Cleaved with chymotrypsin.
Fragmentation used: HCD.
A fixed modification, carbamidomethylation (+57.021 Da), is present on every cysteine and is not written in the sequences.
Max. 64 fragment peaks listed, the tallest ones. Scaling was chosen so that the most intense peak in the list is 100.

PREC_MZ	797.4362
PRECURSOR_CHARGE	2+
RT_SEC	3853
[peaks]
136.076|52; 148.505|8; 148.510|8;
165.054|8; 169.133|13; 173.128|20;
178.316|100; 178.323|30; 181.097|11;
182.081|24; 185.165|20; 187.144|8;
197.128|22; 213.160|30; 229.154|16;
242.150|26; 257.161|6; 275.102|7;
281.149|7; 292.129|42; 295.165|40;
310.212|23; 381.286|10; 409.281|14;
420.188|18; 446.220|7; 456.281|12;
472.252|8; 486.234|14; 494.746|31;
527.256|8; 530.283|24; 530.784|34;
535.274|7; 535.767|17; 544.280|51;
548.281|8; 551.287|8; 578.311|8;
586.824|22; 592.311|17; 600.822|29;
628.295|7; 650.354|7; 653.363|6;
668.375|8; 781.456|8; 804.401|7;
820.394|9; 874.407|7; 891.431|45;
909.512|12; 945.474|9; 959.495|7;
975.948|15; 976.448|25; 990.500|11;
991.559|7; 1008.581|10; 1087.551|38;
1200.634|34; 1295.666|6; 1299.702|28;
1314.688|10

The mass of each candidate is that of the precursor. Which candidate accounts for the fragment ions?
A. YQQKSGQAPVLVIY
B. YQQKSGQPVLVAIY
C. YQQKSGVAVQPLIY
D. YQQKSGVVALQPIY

A - YQQKSGQAPVLVIY. The matched b and y ions number 15 for A, 8 for B, 7 for C and 7 for D.

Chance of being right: 99%
Explained peaks:
* 136.076 = immonium Y
* 169.133 = int. PV-CO
* 182.081 = y_1
* 185.165 = int. VL-CO
* 197.128 = int. PV
* 213.160 = int. VL
* 257.161 = int. QK
* 275.102 = b_2-NH3
* 292.129 = b_2
* 295.165 = y_2
* 310.212 = int. PVL
* 409.281 = int. PVLV
* 420.188 = b_3
* 446.220 = b_8 2+
* 472.252 = int. QQKS
* 486.234 = b_9-NH3 2+
* 494.746 = b_9 2+
* 535.274 = b_10-H2O 2+
* 535.767 = b_10-NH3 2+
* 544.280 = b_10 2+
* 548.281 = b_4
* 592.311 = b_11-NH3 2+
* 600.822 = b_11 2+
* 650.354 = b_12 2+
* 820.394 = b_7
* 874.407 = b_8-NH3
* 891.431 = b_8
* 1087.551 = b_10
* 1200.634 = b_11
* 1299.702 = b_12